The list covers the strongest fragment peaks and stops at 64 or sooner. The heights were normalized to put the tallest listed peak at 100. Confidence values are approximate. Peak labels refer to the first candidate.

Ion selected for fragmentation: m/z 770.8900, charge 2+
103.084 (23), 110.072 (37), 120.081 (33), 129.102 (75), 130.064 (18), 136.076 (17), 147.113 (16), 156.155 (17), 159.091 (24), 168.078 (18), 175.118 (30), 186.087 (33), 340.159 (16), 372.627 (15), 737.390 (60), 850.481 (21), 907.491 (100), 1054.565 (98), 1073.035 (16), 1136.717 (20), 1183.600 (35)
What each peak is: 175.118 y1 | 737.390 y7 | 850.481 y8 | 907.491 y9 | 1054.565 y10 | 1183.600 y11 | 186.087 b2 | 168.078 b2-H2O | 340.159 b4-H2O | 120.081 immonium F
Shortlist:
1) ANATEFGLASGVFTR, 99%
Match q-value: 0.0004; Order not shown by the fragments: A1-N2, A3-T4, A9-T14

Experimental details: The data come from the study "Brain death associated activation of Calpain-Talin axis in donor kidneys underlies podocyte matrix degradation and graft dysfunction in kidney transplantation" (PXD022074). Organism(s): Homo sapiens. Sample conditions: run type: fraction series; material: kidney cortex biopsy, pooled; fraction: gel slice 11. Digestion: trypsin. Measured on Q Exactive HF.